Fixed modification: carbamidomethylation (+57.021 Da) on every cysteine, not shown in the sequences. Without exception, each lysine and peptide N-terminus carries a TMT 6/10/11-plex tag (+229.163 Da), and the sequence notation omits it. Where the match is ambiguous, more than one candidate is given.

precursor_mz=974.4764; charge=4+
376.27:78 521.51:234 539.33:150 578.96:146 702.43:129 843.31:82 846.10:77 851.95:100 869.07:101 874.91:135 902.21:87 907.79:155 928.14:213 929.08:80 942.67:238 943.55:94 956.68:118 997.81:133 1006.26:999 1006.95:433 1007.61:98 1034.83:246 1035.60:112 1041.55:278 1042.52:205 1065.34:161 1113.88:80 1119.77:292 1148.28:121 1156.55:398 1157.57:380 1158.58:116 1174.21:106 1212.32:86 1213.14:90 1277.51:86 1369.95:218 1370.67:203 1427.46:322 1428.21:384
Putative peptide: QLSQATAAATNHTTDNGVGPEEESVDPNQYYK selected as M+1 - 0.45; else QLSQATAAATNHTTDN(deam)GVGPEEESVDPNQYYK - 0.30; else QLSQATAAATN(deam)HTTDNGVGPEEESVDPNQYYK - 0.05; else other - 0.20
Peak identities (first sequence):
376.27 78 y(1)
521.51 234 y(6)²⁺ or y(2)-H2O
539.33 150 y(2)
578.96 146 y(7)²⁺
702.43 129 y(3)
843.31 82 unassigned
846.10 77 unassigned
851.95 100 unassigned
869.07 101 unassigned
874.91 135 unassigned
902.21 87 unassigned
907.79 155 unassigned
928.14 213 b(16)²⁺
929.08 80 unassigned
942.67 238 y(14)²⁺
943.55 94 unassigned
956.68 118 b(17)²⁺
997.81 133 unassigned
1006.26 999 b(18)²⁺
1006.95 433 y(26)-H2O³⁺
1007.61 98 unassigned
1034.83 246 b(19)²⁺
1035.60 112 unassigned
1041.55 278 y(6)
1042.52 205 y(6) 13C
1065.34 161 unassigned
1113.88 80 unassigned
1119.77 292 unassigned
1148.28 121 unassigned
1156.55 398 y(7)
1157.57 380 unassigned
1158.58 116 unassigned
1174.21 106 unassigned
1212.32 86 b(22)²⁺
1213.14 90 unassigned
1277.51 86 unassigned
1369.95 218 b(25)²⁺
1370.67 203 unassigned
1427.46 322 b(26)²⁺
1428.21 384 unassigned

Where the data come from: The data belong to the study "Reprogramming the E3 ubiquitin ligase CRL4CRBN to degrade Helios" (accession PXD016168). Source organism: Homo sapiens. Experimental condition: run type: fraction series; strain: Jurkat; material: cells; health: T-cell acute lymphoblastic leukemia cell line; time: 4 hours; tmt channels: vehicle (DMSO) x3, ALV1 1 µM, ALV2 1 µM; fraction: 4. Digestion protease: trypsin. Fragmentation: CID; instrument: Orbitrap Fusion Lumos. Low-resolution MS/MS; allow 0.5 m/z on fragment masses.